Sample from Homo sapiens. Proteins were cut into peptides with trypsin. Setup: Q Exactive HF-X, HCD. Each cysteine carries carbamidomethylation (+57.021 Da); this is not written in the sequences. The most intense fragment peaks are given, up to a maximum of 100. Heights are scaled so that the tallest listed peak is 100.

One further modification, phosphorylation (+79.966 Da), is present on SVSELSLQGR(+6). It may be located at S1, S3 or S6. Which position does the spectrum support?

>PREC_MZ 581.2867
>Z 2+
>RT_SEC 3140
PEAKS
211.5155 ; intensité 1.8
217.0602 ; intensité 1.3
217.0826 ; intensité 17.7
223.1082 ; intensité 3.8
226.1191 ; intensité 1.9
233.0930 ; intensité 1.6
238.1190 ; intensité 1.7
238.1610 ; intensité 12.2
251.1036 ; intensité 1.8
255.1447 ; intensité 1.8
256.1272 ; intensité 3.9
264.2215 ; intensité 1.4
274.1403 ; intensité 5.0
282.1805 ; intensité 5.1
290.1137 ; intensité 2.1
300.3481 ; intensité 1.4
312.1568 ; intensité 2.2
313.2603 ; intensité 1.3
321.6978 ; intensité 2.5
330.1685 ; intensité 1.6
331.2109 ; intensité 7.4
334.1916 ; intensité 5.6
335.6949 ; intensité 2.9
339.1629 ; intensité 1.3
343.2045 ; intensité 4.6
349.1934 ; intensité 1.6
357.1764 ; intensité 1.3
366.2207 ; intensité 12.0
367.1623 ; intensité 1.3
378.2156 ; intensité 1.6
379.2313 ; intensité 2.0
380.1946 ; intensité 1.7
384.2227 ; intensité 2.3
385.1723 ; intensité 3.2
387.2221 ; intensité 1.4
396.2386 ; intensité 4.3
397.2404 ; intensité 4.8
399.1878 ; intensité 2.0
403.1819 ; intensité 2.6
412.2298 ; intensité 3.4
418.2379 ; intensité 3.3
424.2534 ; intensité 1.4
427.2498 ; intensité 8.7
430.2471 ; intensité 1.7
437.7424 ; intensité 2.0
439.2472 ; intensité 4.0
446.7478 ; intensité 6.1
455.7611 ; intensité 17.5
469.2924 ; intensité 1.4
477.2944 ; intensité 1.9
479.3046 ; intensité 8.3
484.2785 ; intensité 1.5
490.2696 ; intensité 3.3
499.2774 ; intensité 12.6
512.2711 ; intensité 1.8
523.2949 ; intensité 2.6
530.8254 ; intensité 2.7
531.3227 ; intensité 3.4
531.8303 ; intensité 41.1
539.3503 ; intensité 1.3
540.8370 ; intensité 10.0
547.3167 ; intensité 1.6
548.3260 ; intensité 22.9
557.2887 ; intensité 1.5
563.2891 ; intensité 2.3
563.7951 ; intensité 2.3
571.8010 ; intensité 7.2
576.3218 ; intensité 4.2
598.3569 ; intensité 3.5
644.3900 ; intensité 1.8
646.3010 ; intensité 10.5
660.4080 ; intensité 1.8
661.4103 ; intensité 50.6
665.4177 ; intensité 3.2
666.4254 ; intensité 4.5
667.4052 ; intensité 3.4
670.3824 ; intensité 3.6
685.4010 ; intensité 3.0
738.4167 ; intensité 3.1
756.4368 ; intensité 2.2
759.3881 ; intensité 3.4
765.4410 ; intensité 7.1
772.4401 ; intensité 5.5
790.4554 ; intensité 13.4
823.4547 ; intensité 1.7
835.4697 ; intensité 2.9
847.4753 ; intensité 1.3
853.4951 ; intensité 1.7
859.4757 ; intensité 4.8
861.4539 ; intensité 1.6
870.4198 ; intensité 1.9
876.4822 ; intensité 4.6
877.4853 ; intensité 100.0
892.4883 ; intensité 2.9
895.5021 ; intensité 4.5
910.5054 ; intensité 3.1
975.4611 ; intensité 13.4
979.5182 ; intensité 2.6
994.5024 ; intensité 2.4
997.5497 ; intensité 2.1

The ion evidence from b3 at 274.1403, y5 at 646.3010 and y6 at 759.3881 matches a modified S6 and not a modification on S3. It is S6, and not S1, that fits b3 at 274.1403, y5 at 646.3010 and y8 at 975.4611. The site turns out to be S6: SVSELS(ph)LQGR(+6).

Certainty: 99%
Matched peaks: 217.08: internal SE | 238.16: y2 | 256.13: b3-H2O | 274.14: b3 | 312.16: internal SEL-H2O | 330.17: internal SEL | 331.21: y6-H3PO4^2+ | 349.19: y3-NH3 | 366.22: y3 | 380.19: y6^2+ | 385.17: b4-H2O | 403.18: b4 | 439.25: y8-H3PO4^2+ | 479.30: y4 | 548.33: y5-H3PO4 | 646.30: y5 | 661.41: y6-H3PO4 | 759.39: y6 | 790.46: y7-H3PO4 | 870.42: y7-H2O | 877.49: y8-H3PO4 | 975.46: y8